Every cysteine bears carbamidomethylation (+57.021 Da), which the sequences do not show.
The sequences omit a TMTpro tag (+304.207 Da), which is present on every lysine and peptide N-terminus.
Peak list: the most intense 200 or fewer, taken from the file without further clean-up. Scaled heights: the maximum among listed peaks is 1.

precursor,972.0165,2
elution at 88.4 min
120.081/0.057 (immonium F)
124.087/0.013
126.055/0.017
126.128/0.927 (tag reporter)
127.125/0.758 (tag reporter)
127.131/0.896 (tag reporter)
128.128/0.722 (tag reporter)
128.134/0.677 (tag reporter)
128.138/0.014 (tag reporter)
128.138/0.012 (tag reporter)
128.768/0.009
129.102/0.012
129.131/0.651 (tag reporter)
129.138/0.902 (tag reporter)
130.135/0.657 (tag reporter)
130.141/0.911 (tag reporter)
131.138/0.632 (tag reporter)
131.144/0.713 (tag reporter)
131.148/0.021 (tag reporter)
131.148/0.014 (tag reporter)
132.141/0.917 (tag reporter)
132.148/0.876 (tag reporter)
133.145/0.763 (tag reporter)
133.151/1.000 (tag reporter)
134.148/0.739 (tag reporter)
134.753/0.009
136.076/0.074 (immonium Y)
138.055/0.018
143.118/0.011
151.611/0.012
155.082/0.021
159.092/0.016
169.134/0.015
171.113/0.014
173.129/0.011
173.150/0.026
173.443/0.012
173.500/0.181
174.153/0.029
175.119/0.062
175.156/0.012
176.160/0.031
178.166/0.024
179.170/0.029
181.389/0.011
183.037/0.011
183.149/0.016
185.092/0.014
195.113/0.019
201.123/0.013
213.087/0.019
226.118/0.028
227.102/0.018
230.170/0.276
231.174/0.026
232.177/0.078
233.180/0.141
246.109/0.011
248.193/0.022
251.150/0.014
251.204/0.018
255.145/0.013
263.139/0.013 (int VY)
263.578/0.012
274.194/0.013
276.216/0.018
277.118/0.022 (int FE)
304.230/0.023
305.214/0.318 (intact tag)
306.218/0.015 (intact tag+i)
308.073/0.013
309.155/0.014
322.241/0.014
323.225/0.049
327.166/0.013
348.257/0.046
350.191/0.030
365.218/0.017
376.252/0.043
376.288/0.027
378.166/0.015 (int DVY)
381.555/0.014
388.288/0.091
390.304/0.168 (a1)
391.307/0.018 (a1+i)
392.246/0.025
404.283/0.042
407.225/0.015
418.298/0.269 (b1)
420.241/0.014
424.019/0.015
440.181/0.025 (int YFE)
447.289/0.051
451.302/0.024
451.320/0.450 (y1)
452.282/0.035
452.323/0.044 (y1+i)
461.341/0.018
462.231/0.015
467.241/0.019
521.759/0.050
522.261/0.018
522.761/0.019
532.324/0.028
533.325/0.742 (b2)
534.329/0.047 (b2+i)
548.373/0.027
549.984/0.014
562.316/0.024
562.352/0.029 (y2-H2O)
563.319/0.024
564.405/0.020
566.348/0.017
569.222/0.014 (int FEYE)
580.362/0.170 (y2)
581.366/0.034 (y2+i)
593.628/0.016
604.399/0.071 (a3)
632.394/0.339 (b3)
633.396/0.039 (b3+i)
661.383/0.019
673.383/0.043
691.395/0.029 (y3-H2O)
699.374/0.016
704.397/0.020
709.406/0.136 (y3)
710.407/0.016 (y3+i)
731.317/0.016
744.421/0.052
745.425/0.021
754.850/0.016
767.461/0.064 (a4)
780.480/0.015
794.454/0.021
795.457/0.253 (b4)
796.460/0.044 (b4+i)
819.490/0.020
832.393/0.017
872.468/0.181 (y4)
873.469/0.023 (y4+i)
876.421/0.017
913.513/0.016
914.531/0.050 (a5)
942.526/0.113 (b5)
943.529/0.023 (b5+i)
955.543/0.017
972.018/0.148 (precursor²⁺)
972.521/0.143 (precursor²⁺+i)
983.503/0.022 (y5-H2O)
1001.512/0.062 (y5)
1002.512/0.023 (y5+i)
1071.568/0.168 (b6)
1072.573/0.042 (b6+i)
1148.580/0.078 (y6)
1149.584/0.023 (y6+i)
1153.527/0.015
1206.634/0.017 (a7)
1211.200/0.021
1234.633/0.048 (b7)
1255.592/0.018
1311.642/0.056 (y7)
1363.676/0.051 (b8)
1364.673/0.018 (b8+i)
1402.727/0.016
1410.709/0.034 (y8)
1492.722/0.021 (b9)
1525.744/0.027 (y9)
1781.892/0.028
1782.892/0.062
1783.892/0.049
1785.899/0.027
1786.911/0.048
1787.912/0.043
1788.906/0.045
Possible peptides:
- LDVYFEYEEK, probability 99%
PTMs: only the fixed ones
Chemical formula: C79[13C]14H137N13[15N]4O27
Monoisotopic mass: 1942.0221 Da
Share of listed intensity explained: 86%
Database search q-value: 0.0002
Protein: Sec1 family domain-containing protein 1 (Scfd1, Q62991)
Location: 413-422
Neutral mass: 1942.018 Da
Stretches of unproven order: none

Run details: organism=Rattus norvegicus. Experimental condition: material: whole brain. Proteins were proteolysed with trypsin. The mass spectrometer used was Orbitrap Fusion, with HCD as the fragmentation method.